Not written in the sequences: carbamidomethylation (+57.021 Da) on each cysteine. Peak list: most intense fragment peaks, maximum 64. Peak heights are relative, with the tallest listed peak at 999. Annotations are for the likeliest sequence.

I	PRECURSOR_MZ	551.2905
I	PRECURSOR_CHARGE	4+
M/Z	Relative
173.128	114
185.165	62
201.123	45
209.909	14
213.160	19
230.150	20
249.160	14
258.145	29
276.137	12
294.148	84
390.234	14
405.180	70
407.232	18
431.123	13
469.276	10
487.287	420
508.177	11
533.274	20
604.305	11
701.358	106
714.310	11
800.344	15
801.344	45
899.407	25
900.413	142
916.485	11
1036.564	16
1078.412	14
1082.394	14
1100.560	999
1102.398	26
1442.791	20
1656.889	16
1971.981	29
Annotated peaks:
604.31,y6
701.36,y7 +P
916.49,y9 +SK
1442.79,y14
1656.89,y16 +DV
213.16,b2 +VI
1971.98,y19-H2O
185.17,a2
First choice: VIEGM[Oxidation]DVVDKIASKPTVGGDR - 90%
Mods: oxidation on M5
Theoretical neutral mass: 2201.1362 Da
Intensity explained: 11%
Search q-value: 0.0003
Protein: dolichyl-phosphooligosaccharide-protein glycotransferase (NVIE_025270, A0A060HUN4)
Species: Nitrososphaera viennensis
Observed mass: 2201.133 Da

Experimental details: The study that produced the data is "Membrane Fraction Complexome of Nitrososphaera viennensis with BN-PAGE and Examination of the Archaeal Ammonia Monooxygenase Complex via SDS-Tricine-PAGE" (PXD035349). The sample comes from Nitrososphaera viennensis EN76. Experimental condition: strain: EN76; material: membrane fraction; medium: freshwater medium with ammonium chloride and pyruvate; setting: continuous bioreactor culture; extract: n-dodecyl-beta-D-maltoside solubilised membrane proteins, gel bands. The digesting enzyme was trypsin. Instrument used: Q Exactive HF. The peak lists were processed by MaxQuant, which moves fragments of known charge to their 1+ m/z.